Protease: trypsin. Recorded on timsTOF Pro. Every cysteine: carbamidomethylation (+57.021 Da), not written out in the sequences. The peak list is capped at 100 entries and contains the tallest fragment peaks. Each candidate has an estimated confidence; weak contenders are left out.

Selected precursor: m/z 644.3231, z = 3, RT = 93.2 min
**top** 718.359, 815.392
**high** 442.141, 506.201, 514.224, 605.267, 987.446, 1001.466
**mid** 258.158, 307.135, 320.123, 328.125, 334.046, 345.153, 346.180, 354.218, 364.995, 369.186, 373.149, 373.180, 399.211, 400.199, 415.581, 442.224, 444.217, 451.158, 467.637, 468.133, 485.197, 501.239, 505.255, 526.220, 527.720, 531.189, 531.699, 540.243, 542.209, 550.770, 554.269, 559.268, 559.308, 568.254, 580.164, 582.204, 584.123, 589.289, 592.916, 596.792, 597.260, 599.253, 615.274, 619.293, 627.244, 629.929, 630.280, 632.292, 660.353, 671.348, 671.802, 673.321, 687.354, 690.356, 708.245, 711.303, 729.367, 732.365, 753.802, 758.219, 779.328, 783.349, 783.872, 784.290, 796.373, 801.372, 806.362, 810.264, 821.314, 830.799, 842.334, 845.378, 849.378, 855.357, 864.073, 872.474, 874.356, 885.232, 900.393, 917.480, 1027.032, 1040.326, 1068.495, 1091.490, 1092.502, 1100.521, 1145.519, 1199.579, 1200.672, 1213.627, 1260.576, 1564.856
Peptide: IFGDWVLVWSITDHDK - 90%
Cleavages seen: 7 of 15; Source protein: Saxitoxin and tetrodotoxin-binding protein 1-like (LOC116064680, A0A8C9ZCQ8); Residues: 43-58; Order not fixed by the main ion series: I1-W5, S10-I11, D13-K16
Assignments:
320.12  FGD internal
501.24  y8(2+)
506.20  FGDW internal
514.22  y4
550.77  y9(2+)
597.26  y5-H2O
615.27  y5
619.29  b5
718.36  b6
815.39  y7
1001.47  y8
1100.52  y9
1213.63  y10